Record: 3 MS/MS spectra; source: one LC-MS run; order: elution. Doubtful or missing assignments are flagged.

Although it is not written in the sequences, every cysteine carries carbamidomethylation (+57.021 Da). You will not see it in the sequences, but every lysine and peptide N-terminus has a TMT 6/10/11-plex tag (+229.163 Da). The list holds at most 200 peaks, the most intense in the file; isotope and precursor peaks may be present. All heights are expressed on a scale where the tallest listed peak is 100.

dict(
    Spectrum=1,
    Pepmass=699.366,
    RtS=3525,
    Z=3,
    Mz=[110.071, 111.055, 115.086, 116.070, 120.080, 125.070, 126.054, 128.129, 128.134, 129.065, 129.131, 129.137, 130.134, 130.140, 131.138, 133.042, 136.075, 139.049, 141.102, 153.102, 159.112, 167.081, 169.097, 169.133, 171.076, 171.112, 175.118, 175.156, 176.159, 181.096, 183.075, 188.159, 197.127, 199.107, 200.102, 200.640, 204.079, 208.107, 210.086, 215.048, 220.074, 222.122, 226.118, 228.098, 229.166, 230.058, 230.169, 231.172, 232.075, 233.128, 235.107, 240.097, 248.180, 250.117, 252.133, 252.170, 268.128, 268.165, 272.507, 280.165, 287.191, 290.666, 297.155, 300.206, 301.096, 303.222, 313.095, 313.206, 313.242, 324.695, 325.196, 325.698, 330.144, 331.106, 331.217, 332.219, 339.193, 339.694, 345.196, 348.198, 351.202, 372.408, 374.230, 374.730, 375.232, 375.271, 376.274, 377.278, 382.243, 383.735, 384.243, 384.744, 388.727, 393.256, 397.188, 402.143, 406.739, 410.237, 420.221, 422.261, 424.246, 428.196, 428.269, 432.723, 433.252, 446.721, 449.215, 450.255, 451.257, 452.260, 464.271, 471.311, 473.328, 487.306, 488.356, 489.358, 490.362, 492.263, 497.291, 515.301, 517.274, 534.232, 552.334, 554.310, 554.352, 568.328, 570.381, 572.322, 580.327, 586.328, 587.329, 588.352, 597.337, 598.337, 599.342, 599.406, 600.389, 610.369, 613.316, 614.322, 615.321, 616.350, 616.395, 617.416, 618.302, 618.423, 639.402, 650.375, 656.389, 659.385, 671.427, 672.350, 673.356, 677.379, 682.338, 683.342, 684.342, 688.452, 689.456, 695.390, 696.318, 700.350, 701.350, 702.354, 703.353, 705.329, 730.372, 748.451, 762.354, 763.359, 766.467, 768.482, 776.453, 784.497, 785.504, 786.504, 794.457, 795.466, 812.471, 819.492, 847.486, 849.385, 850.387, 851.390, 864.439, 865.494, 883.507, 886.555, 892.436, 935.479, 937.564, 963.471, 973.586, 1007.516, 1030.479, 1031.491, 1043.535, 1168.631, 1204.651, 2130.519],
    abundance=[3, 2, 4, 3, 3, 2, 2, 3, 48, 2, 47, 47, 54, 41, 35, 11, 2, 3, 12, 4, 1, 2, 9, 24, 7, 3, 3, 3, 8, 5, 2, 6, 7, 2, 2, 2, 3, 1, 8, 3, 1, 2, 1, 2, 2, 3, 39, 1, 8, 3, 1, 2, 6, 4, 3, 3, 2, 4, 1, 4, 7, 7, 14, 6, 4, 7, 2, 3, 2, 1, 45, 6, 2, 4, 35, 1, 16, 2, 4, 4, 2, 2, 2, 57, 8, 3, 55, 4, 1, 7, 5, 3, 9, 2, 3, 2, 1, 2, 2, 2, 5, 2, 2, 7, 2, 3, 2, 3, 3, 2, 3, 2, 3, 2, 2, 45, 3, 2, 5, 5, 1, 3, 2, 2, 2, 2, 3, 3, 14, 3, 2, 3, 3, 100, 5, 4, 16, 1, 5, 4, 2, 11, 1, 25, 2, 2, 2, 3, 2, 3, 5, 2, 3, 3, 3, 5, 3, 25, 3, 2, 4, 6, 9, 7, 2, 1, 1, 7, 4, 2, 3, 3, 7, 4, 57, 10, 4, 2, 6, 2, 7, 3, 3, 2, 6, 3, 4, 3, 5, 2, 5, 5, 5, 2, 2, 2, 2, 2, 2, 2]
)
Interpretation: TPST[+79.9663]PVACSTPAQLK
Match probability: 95%
Elemental formula: C82[13C]8H153N20[15N]2O30PS
Residues whose order the peaks leave open: P5-V6
Matched peaks: 376.27 is y(1), 489.36 is y(2), 617.42 is y(3), 688.45 is y(4), 785.50 is y(5), 393.26 is y(5)++, 886.56 is y(6), 973.59 is y(7), 1204.65 is y(9), 331.22 is b(1), 428.27 is b(2), 515.30 is b(3), 696.32 is b(4), 892.44 is b(6), 963.47 is b(7), 599.41 is y(3)-H2O, 600.39 is y(3)-NH3, 671.43 is y(4)-NH3, 768.48 is y(5)-NH3, 497.29 is b(3)-H2O, 598.34 is b(4)-H3PO4, 695.39 is b(5)-H3PO4, 794.46 is b(6)-H3PO4, 865.49 is b(7)-H3PO4, 303.22 is a(1), 487.31 is a(3), 864.44 is a(6), 935.48 is a(7), 141.10 is int(PA-CO), 169.10 is int(PA), 169.13 is int(PV-CO), 171.11 is int(VA), 181.10 is int(TP-H2O), 197.13 is int(PV), 199.11 is int(TP), 200.10 is int(AQ), 204.08 is int(AC-CO), 232.08 is int(AC), 268.17 is int(PVA), 297.16 is int(PAQ), 410.24 is int(PAQL), 428.20 is int(PVAC), 133.04 is imm. C(cam), 230.17 is whole tag, 128.13 is reporter ion, 128.13 is reporter ion, 129.13 is reporter ion, 129.14 is reporter ion, 130.13 is reporter ion, 130.14 is reporter ion, 131.14 is reporter ion, 231.17 is whole tag iso1, 332.22 is b(1) iso1, 377.28 is y(1) iso1, 490.36 is y(2) iso1, 599.34 is b(4)-H3PO4 iso1, 618.42 is y(3) iso1, 689.46 is y(4) iso1, 786.50 is y(5) iso1, 795.47 is b(6)-H3PO4 iso1

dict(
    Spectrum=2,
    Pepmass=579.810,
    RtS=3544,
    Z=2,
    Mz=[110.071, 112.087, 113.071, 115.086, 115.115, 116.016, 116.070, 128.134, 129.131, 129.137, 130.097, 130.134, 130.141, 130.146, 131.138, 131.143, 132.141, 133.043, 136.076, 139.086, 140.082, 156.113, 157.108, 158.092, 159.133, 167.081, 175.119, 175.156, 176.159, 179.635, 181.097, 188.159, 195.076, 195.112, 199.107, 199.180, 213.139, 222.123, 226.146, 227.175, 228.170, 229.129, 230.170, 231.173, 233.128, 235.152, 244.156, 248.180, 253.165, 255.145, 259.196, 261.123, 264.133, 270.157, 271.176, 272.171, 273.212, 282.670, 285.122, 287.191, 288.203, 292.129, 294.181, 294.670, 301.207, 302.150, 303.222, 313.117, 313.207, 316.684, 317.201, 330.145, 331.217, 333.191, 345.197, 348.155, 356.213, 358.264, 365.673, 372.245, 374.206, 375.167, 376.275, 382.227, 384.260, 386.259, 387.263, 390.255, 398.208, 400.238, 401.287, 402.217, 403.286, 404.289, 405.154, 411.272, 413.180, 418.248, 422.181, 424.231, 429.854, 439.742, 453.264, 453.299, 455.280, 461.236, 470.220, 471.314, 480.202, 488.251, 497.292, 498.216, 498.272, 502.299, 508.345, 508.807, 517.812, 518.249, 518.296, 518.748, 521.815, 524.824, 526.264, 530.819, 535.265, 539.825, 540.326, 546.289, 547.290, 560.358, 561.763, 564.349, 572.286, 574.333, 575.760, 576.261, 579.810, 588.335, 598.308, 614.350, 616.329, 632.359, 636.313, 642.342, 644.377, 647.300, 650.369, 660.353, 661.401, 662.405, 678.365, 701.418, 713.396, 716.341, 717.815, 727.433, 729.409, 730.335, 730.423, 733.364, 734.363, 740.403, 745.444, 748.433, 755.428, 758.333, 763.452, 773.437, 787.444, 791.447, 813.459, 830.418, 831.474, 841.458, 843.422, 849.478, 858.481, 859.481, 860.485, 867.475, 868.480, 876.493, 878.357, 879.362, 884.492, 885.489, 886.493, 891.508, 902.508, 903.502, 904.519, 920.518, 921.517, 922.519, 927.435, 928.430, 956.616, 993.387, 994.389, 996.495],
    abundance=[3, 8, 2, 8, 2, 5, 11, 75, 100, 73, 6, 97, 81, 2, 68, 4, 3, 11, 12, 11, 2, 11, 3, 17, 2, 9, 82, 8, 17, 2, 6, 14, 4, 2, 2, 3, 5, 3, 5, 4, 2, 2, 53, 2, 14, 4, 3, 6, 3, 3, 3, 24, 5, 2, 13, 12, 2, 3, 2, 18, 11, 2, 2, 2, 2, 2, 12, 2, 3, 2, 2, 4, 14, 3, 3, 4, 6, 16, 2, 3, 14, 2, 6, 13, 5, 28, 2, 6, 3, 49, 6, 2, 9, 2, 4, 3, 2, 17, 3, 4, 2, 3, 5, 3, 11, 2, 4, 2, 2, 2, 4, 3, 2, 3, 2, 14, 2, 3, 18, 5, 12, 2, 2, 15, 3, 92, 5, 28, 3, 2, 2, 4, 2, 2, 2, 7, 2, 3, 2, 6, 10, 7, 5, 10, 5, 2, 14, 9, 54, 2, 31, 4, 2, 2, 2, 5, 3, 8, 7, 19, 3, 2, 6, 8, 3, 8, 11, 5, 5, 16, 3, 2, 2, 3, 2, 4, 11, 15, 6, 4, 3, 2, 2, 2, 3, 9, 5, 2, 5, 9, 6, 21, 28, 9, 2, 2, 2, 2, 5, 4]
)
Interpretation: TS[+79.9663]PYILR
Match probability: 98%
Elemental formula: C47[13C]4H85N11[15N]O16P
Residues whose order the peaks leave open: none
Matched peaks: 175.12 is y(1), 288.20 is y(2), 401.29 is y(3), 564.35 is y(4), 661.40 is y(5), 331.22 is b(1), 498.22 is b(2), 758.33 is b(4), 157.11 is y(1)-H2O, 158.09 is y(1)-NH3, 271.18 is y(2)-NH3, 384.26 is y(3)-NH3, 644.38 is y(5)-NH3, 730.42 is y(6)-H3PO4, 400.24 is b(2)-H3PO4, 480.20 is b(2)-H2O, 497.29 is b(3)-H3PO4, 660.35 is b(4)-H3PO4, 773.44 is b(5)-H3PO4, 303.22 is a(1), 470.22 is a(2), 730.34 is a(4), 530.82 is prec-H3PO4++, 579.81 is prec++, 374.21 is int(PYI), 112.09 is imm. R-NH3, 136.08 is imm. Y, 230.17 is whole tag, 128.13 is reporter ion, 129.13 is reporter ion, 129.14 is reporter ion, 130.13 is reporter ion, 130.14 is reporter ion, 130.15 is reporter ion, 131.14 is reporter ion, 131.14 is reporter ion, 132.14 is reporter ion iso1, 231.17 is whole tag iso1, 662.41 is y(5) iso1

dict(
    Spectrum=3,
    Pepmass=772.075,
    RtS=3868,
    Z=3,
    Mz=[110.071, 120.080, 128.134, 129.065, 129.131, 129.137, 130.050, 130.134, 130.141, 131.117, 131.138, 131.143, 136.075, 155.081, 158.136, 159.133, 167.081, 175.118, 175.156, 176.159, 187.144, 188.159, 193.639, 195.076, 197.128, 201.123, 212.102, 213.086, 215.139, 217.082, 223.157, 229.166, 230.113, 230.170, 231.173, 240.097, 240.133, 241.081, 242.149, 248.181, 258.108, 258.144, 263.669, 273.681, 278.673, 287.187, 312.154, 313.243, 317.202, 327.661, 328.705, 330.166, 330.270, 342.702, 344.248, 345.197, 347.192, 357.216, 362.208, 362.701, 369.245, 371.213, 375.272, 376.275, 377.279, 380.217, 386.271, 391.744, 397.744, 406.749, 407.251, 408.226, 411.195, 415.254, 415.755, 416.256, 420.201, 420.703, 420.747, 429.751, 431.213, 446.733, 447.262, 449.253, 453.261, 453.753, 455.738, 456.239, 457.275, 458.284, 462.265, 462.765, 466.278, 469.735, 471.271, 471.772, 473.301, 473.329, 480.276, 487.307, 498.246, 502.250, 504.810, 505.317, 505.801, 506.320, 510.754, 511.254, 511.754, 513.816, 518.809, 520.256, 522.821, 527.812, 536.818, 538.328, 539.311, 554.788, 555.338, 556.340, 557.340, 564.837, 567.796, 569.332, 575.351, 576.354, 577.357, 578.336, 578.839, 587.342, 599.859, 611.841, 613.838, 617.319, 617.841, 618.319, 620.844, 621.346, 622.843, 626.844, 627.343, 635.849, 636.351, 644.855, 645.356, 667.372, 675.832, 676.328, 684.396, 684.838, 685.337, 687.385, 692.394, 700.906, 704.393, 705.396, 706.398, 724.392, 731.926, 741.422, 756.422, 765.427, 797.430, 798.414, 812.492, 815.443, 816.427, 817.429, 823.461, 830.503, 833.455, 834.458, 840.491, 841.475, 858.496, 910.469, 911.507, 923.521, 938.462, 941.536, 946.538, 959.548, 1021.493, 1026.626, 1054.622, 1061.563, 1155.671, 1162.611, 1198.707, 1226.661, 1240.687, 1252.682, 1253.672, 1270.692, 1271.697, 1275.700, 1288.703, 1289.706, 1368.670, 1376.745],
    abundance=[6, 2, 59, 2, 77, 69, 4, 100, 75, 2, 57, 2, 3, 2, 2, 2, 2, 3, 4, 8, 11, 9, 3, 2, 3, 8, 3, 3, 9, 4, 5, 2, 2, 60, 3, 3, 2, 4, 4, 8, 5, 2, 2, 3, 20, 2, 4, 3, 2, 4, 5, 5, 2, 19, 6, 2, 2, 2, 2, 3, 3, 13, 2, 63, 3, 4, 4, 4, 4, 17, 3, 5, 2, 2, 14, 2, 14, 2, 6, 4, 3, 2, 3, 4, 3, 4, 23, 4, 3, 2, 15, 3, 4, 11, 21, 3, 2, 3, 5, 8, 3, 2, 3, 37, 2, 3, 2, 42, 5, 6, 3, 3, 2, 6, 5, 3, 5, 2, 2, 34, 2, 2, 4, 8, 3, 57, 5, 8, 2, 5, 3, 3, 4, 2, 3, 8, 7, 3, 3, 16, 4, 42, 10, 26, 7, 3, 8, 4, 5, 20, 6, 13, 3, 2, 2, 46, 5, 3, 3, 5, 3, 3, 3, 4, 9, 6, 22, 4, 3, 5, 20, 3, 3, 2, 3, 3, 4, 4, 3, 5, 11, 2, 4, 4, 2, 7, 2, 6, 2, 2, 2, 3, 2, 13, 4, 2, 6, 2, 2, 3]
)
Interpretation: RST[+79.9663]QGVTLTDLQEAEK
Match probability: 65%
Competing matches: RS[+79.9663]TQGVTLTDLQEAEK [35%]
Same sequence; the site is what is uncertain.
Matched peaks for the leading candidate: 376.28 is y(1), 505.32 is y(2), 576.35 is y(3), 705.40 is y(4), 833.46 is y(5), 946.54 is y(6), 1061.56 is y(7), 1162.61 is y(8), 1275.70 is y(9), 1376.75 is y(10), 386.27 is b(1), 193.64 is b(1)++, 473.30 is b(2), 327.66 is b(3)++, 420.20 is b(5)++, 938.46 is b(6), 469.74 is b(6)++, 520.26 is b(7)++, 1368.67 is b(10), 684.84 is b(10)++, 487.31 is y(2)-H2O, 687.39 is y(4)-H2O, 815.44 is y(5)-H2O, 816.43 is y(5)-NH3, 408.23 is y(5)-H2O++, 556.34 is b(3)-H3PO4, 278.67 is b(3)-H3PO4++, 684.40 is b(4)-H3PO4, 342.70 is b(4)-H3PO4++, 741.42 is b(5)-H3PO4, 371.21 is b(5)-H3PO4++, 411.20 is b(5)-H2O++, 840.49 is b(6)-H3PO4, 420.75 is b(6)-H3PO4++, 941.54 is b(7)-H3PO4, 1021.49 is b(7)-H2O, 471.27 is b(7)-H3PO4++, 511.25 is b(7)-H2O++, 1054.62 is b(8)-H3PO4, 527.81 is b(8)-H3PO4++, 567.80 is b(8)-H2O++, 1155.67 is b(9)-H3PO4, 578.34 is b(9)-H3PO4++, 618.32 is b(9)-H2O++, 1270.69 is b(10)-H3PO4, 635.85 is b(10)-H3PO4++, 675.83 is b(10)-H2O++, 692.39 is b(11)-H3PO4++, 756.42 is b(12)-H3PO4++, 910.47 is a(6), 187.14 is int(TL-CO), 197.13 is int(TL-H2O), 201.12 is int(VT), 215.14 is int(TL), 217.08 is int(TD), 230.11 is int(QE-CO), 240.10 is int(QE-H2O), 240.13 is int(GVT-H2O), 242.15 is int(LQ), 258.11 is int(QE), 258.14 is int(GVT), 312.15 is int(LTD-H2O), 330.17 is int(LTD), 415.25 is int(VTLT), 431.21 is int(TLTD), 230.17 is whole tag, 128.13 is reporter ion, 129.13 is reporter ion, 129.14 is reporter ion, 130.13 is reporter ion, 130.14 is reporter ion, 131.14 is reporter ion, 131.14 is reporter ion, 231.17 is whole tag iso1, 377.28 is y(1) iso1, 420.70 is b(5)++ iso1, 471.77 is b(7)-H3PO4++ iso1, 506.32 is y(2) iso1, 511.75 is b(7)-H2O++ iso1, 557.34 is b(3)-H3PO4 iso1, 577.36 is y(3) iso1, 578.84 is b(9)-H3PO4++ iso1, 636.35 is b(10)-H3PO4++ iso1, 676.33 is b(10)-H2O++ iso1, 685.34 is b(10)++ iso1, 706.40 is y(4) iso1, 817.43 is y(5)-NH3 iso1, 834.46 is y(5) iso1, 1271.70 is b(10)-H3PO4 iso1

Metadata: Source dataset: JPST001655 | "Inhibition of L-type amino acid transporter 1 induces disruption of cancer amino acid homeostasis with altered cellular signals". Sampled organism(s): Homo sapiens. Recorded for this sample: material: biliary tract cancer cells; strain: KKU-213; time: 30 min; extract: Fe(III)-IMAC phosphopeptide enrichment. For digestion, trypsin was used. The peptides were measured on Q Exactive.